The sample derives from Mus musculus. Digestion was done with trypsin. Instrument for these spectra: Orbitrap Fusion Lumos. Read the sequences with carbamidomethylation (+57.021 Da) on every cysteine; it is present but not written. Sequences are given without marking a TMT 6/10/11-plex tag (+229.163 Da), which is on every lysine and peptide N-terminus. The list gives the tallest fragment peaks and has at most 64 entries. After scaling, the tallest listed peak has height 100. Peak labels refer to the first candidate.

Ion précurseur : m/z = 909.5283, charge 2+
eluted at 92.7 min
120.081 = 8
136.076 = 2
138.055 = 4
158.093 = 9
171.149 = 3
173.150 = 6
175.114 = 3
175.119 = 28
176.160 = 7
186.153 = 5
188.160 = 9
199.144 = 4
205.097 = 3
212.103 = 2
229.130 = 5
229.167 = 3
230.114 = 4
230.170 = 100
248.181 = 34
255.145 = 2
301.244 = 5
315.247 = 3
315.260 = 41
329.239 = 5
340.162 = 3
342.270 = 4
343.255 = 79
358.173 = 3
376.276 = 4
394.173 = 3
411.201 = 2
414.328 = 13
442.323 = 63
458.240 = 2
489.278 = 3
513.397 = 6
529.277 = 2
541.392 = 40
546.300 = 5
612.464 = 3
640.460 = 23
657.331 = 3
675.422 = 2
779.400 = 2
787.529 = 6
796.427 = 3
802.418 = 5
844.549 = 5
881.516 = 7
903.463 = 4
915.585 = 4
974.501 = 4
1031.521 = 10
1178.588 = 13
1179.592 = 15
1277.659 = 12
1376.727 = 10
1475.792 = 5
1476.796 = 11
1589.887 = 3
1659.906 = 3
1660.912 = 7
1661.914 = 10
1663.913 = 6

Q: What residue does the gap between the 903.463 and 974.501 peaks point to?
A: Between the peaks lies a gap of 71.038, matching alanine (A), for which the residue mass is 71.037.

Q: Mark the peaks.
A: {"175.119": "y(1) +R", "489.278": "y(5)", "546.300": "y(6) +G", "802.418": "y(9) +GAQ", "903.463": "y(10) +T", "974.501": "y(11) +A", "1031.521": "y(12) +G", "1178.588": "y(13) +F", "1277.659": "y(14) +V", "1376.727": "y(15) +V", "1475.792": "y(16) +V", "343.255": "b(1) +L", "442.323": "b(2) +V", "541.392": "b(3) +V", "640.460": "b(4) +V", "787.529": "b(5) +F", "844.549": "b(6) +G", "915.585": "b(7) +A", "158.093": "y(1)-NH3", "229.130": "y(2)-NH3", "529.277": "y(6)-NH3", "657.331": "y(7)-NH3", "315.260": "a(1)", "414.328": "a(2)", "513.397": "a(3)", "612.464": "a(4)", "171.149": "internal VV-CO", "199.144": "internal VV", "205.097": "internal FG", "212.103": "internal GAT-H2O", "230.114": "internal GAT", "358.173": "internal TGAQ", "120.081": "imm. F", "230.170": "cleaved tag", "1179.592": "y(13) isotope"}

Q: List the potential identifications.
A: LVVVFGATGAQGGSVAR, probability 0.99

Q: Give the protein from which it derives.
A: NmrA-like family domain-containing protein 1 (Nmral1, Q8K2T1), residues 6 to 22.